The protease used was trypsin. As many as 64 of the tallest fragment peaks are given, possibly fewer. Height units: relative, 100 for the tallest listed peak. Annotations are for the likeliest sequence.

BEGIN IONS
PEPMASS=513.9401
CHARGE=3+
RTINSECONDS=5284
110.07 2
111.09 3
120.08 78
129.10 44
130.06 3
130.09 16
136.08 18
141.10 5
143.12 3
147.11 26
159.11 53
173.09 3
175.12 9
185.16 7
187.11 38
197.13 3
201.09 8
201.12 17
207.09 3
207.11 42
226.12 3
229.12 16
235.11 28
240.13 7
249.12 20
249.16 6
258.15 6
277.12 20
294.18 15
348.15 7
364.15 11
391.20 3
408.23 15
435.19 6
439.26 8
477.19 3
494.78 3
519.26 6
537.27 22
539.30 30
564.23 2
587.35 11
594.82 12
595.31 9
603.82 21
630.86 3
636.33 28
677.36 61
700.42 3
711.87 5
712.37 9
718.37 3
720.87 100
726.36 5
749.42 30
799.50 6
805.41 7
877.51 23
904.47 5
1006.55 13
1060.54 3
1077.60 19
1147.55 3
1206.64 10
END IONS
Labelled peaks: y1+ +K at 147.11 | y2+ +F at 294.18 | y3+ +N at 408.23 | y4+ +E at 537.27 | y5+ +V at 636.33 | y6+ +L at 749.42 | y7+ +K at 877.51 | y7++ at 439.26 | y8+ +E at 1006.55 | y9+ +A at 1077.60 | y9++ at 539.30 | y10+ +E at 1206.64 | y10++ at 603.82 | y11++ +F at 677.36 | y12++ +S at 720.87 | b2+ +VS at 187.11 | b8+ at 904.47 | y1-H2O+ at 129.10 | y1-NH3+ at 130.09 | y3-NH3+ at 391.20 | y4-H2O+ at 519.26 | y8-H2O++ at 494.78 | y10-H2O++ at 594.82 | y10-NH3++ at 595.31 | y12-H2O++ at 711.87 | y12-NH3++ at 712.37 | a2+ at 159.11 | EA-CO internal at 173.09 | EA internal at 201.09 | VE-CO internal at 201.12 | SF-CO internal at 207.11 | VE internal at 229.12 | SF internal at 235.11 | EK-H2O internal at 240.13 | FE-CO internal at 249.12 | EK internal at 258.15 | FE internal at 277.12 | FEA internal at 348.15 | SFE internal at 364.15 | SFEA internal at 435.19 | Imm-F at 120.08
Top hit: VSFEAEKLVENFK (99%)
Molecular formula: C71H110N16O22; Theoretical neutral mass: 1538.7981 Da; Error: +0.3 ppm; Bond coverage: 12 of 12; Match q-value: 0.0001; Observed mass: 1538.798 Da